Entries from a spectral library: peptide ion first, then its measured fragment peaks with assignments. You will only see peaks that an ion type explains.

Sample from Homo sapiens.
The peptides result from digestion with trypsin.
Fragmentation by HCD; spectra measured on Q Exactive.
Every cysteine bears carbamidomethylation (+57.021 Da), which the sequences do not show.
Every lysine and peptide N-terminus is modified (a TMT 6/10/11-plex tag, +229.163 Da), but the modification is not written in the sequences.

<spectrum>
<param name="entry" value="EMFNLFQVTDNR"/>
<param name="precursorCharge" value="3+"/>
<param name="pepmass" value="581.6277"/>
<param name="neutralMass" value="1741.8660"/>
<moz>101.0711 102.0552 104.0529 112.0870 120.0807 158.0921 175.1185 183.1123 201.1231 217.0814 230.1691 262.1181 272.1347 276.1334 289.1610 331.2173 357.6793 359.2118 387.1610 404.1877 462.2571 488.2086 490.2524 505.2351 604.3034 609.3246 637.3203 714.3499 715.3350 723.3691 732.3610 751.3628 836.4542 864.4467 879.4301 1011.5139</moz>
<intensity>7 2 2 4 100 4 11 5 2 2 10 3 11 6 50 3 2 15 2 4 3 3 28 16 16 5 25 4 8 11 14 64 7 15 7 2</intensity>
<ion>"imm(Q)" "imm(E)" "imm(M)" "imm(R-NH3)" "imm(F)" "y1-NH3+" "y1+" "internal VT-H2O" "internal VT" "internal TD" "cleaved tag" "internal FN" "y2-NH3+" "internal FQ" "y2+" "a1+" "y6-H2O++" "b1+" "y3-NH3+" "y3+" "a2+" "y4-NH3+" "b2+" "y4+" "y5+" "a3+" "b3+" "y6-H2O+" "y6-NH3+" "a4+" "y6+" "b4+" "a5+" "b5+" "y7+" "b6+"</ion>
</spectrum>
Estimated confidence: 0.99

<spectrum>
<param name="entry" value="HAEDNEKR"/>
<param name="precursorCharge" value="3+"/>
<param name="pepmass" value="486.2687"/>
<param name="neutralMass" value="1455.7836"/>
<moz>102.0553 110.0715 112.0872 158.0924 175.1189 184.1184 230.1696 266.6919 339.2347 341.6707 367.2290 379.7196 388.2345 438.2667 445.7483 454.2080 510.2709 515.3495 532.3773 545.7881 567.3076 644.3954 682.3347 796.3710 1019.5252 1073.5345 1090.5652</moz>
<intensity>13 100 15 6 48 3 92 39 14 6 39 3 67 19 12 3 4 6 5 24 13 4 26 10 4 3 15</intensity>
<ion>"imm(E)" "imm(H)" "imm(R-NH3)" "y1-NH3+" "y1+" "b1++" "cleaved tag" "y2++" "a1+" "b4++" "b1+" "y4-NH3++" "y4++" "b2+" "y5++" "b6-H2O++" "y6++" "y2-NH3+" "y2+" "y7++" "b3+" "y3-NH3+" "b4+" "b5+" "y6+" "y7-NH3+" "y7+"</ion>
</spectrum>
Estimated confidence: 0.99

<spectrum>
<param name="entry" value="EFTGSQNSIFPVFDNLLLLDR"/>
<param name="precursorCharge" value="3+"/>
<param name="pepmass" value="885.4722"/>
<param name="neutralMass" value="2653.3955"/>
<moz>101.0711 112.0869 120.0806 158.0919 169.1330 173.1279 174.0867 175.1184 184.0711 197.1278 198.0866 201.1229 202.0816 216.0972 217.1327 227.1745 228.1334 230.0763 230.1688 243.1079 245.1275 273.1182 290.1448 331.2167 341.2172 343.1599 344.1961 359.2117 377.1437 386.2018 403.2284 456.2437 459.2220 478.2852 490.2280 506.2804 516.3124 573.2645 579.3326 589.3196 607.3278 629.3958 646.3380 657.8728 664.3487 686.3484 723.3854 733.3697 742.4794 751.3803 839.4950 851.4431 856.5217 861.4286 879.4384 965.4879 971.5484 993.4812 1052.5189 1062.5026 1080.5127 1118.6171 1165.6031 1175.5853 1193.5973 1217.6843 1297.7177 1314.7379 1340.6647 1461.8047 1574.8884</moz>
<intensity>17 5 75 5 60 5 4 82 16 33 7 4 17 7 12 5 5 5 16 7 14 9 13 4 7 9 11 22 10 5 16 6 17 6 8 31 23 8 5 4 38 19 6 5 61 14 14 21 10 56 7 13 62 11 59 5 24 35 19 59 52 52 9 7 17 22 4 100 8 35 5</intensity>
<ion>"imm(Q)" "imm(R-NH3)" "imm(F)" "y1-NH3+" "internal PV-CO" "internal SI-CO" "internal NS-CO" "y1+" "internal NS-H2O" "internal PV" "internal SQ-H2O" "internal SI" "internal NS" "internal SQ" "internal FP-CO" "internal LL" "internal NL" "internal DN" "cleaved tag" "internal QN" "internal FP" "y2-NH3+" "y2+" "a1+" "internal NLL" "internal DNL" "internal FPV" "b1+" "internal FDN" "y3-NH3+" "y3+" "internal DNLL" "internal PVFD" "a2+" "internal FDNL" "b2+" "y4+" "internal PVFDN" "a3+" "b3-H2O+" "b3+" "y5+" "b4-H2O+" "y11++" "b4+" "internal PVFDNL" "a5+" "b5-H2O+" "y6+" "b5+" "y7-NH3+" "a6+" "y7+" "b6-H2O+" "b6+" "a7+" "y8+" "b7+" "a8+" "b8-H2O+" "b8+" "y9+" "a9+" "b9-H2O+" "b9+" "y10+" "y11-NH3+" "y11+" "b10+" "y12+" "y13+"</ion>
</spectrum>
Estimated confidence: 0.99

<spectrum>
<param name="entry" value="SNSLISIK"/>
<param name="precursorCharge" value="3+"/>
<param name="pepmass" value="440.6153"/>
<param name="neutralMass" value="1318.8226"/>
<moz>173.1281 183.1121 201.1228 230.1692 289.2051 317.2010 359.2483 376.2750 403.2502 431.2444 489.3592 490.2817 500.2660 518.2766 558.3801 576.3910 603.3652 613.3493 631.3602 671.4639 689.4745 716.4473 744.4432 813.4654 831.4751</moz>
<intensity>23 1 4 23 1 6 2 75 2 22 21 31 19 100 3 70 29 5 49 2 12 2 6 5 2</intensity>
<ion>"internal SL-CO" "internal SL-H2O" "internal SL" "cleaved tag" "a1+" "b1+" "y1-NH3+" "y1+" "a2+" "b2+" "y2+" "a3+" "b3-H2O+" "b3+" "y3-H2O+" "y3+" "a4+" "b4-H2O+" "b4+" "y4-H2O+" "y4+" "a5+" "b5+" "b6-H2O+" "b6+"</ion>
</spectrum>
Estimated confidence: 0.99